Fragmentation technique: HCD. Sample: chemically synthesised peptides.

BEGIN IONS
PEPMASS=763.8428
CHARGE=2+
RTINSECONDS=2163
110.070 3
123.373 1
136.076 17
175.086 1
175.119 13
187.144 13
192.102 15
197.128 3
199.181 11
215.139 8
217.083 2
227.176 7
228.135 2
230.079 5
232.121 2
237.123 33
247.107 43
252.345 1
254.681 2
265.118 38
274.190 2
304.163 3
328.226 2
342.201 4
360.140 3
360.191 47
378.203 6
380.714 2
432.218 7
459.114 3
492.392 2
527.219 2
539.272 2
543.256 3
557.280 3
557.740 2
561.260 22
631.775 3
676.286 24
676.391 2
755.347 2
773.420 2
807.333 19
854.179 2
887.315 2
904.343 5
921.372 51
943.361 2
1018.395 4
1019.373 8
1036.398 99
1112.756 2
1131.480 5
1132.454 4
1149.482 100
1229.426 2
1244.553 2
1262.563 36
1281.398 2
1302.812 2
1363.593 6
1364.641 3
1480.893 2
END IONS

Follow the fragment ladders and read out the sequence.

At charge 2+, a precursor m/z of 763.8428 gives a neutral mass of 1525.671 Da.

Starting from water plus a proton (19.018), the y series reads from the C-terminus:
y1 175.119: +156.101 = R
y2 304.163: +129.044 = E
y3 432.218: +128.055 = Q
y4 561.260: +129.042 = E
y5 676.286: +115.026 = D
y6 807.333: +131.047 = M
y7 921.372: +114.039 = N
y8 1036.398: +115.026 = D
y9 1149.482: +113.084 = L/I
y10 1262.563: +113.081 = L/I
y11 1363.593: +101.030 = T
What remains between the final y ion and the whole peptide (MH+)? 163.09 = Y

The b ions, taken from the N-terminus, build up from a proton (1.007):
b2 265.118: +264.111 = a gap that could be T + Y
b3 378.203: +113.085 = L/I

Spectrum assigned to YTILDNMDEQER (calc. 1525.672 Da). These steps cannot tell L from I.

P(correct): 99%
Explained peaks: 136.076 -> imm(Y); 175.119 -> y1; 187.144 -> internal TI-CO; 197.128 -> internal TI-H2O; 199.181 -> internal IL-CO; 215.139 -> internal TI; 227.176 -> internal IL; 230.079 -> internal DN; 237.123 -> a2; 247.107 -> b2-H2O; 265.118 -> b2; 304.163 -> y2; 342.201 -> internal ILD; 360.191 -> b3-H2O; 378.203 -> b3; 432.218 -> y3; 543.256 -> y4-H2O; 561.260 -> y4; 676.286 -> y5; 807.333 -> y6; 904.343 -> y7-NH3; 921.372 -> y7; 1018.395 -> y8-H2O; 1019.373 -> y8-NH3; 1036.398 -> y8; 1131.480 -> y9-H2O; 1132.454 -> y9-NH3; 1149.482 -> y9; 1244.553 -> y10-H2O; 1262.563 -> y10; 1363.593 -> y11